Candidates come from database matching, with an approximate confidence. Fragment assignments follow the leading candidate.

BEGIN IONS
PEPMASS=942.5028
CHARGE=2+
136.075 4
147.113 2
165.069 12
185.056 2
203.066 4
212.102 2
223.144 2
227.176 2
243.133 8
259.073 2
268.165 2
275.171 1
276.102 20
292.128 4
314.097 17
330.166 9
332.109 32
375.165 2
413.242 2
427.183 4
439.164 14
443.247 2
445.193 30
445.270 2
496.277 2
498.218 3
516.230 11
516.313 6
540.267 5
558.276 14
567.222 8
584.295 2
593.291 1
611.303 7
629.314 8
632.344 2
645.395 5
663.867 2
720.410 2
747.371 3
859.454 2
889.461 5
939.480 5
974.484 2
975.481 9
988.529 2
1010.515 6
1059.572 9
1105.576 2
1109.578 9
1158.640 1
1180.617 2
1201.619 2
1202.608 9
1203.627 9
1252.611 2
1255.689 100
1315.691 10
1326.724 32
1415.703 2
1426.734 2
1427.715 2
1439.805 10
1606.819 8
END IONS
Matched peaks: 147.113: y1, 645.395: y6, 889.461: y8, 988.529: y9, 1059.572: y10, 1158.640: y11, 1255.689: y12, 1326.724: y13, 663.867: y13++, 1439.805: y14, 720.410: y14++, 203.066: b2, 332.109: b3, 445.193: b4, 558.276: b5, 629.314: b6, 185.056: b2-H2O, 314.097: b3-H2O, 427.183: b4-H2O, 540.267: b5-H2O, 611.303: b6-H2O, 227.176: internal LL, 243.133: internal EL, 268.165: internal APV, 330.166: internal SEL, 443.247: internal SELL, 496.277: internal PVAVE
Interpretation: DSELLAPVAVEDAEKAVK
Confidence: confident, 99%
Also possible: none in contention
Modified residues: none; Formula: C82H138N20O30; Matched intensity: 63%; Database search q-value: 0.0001; Observed mass: 1882.991 Da; Order taken from the database: D1-S2, E11-D12, A13-V17

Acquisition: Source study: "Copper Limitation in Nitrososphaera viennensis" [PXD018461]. organism=Nitrososphaera viennensis EN76. Sample details: strain: EN76; material: cells; treatment: copper limitation (TETA chelator); time: 13 days; extract: TRIzol protein extract. Digested with trypsin. Acquired on Q Exactive Plus. Where isotope peaks gave a fragment's charge, it was converted to its singly charged m/z.